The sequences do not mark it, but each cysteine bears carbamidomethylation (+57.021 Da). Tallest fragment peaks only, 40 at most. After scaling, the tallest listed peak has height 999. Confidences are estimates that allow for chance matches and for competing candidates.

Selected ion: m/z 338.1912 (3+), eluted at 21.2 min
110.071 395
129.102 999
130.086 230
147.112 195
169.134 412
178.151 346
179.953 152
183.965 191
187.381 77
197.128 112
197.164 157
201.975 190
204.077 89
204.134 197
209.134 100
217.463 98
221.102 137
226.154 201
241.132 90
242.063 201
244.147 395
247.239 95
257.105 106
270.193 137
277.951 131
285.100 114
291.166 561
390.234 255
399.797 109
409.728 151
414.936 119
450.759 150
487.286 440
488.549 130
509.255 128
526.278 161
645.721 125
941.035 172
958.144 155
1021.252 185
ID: KIM(ox)HPVSGK (very high, 99%)
Formula: C44H77N13O12S; Error: -1.7 ppm; Intensity explained: 47%; Bonds covered: 5 of 8; Precursor neutral mass: 1011.552 Da; Residues the ladder does not order: K1-H4
Fragment assignments:
- 110.071: H immonium
- 129.102: y1-H2O
- 130.086: y1-NH3
- 147.112: y1
- 204.134: y2
- 244.147: y5^2
- 291.166: y3
- 390.234: y4
- 487.286: y5
- 509.255: b4-NH3
- 526.278: b4

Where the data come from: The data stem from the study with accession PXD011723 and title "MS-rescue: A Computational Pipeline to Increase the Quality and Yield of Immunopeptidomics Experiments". The specimen is from Homo sapiens. No enzymatic digestion preceded the measurement of these peptides. Spectra were acquired on Orbitrap Fusion Lumos.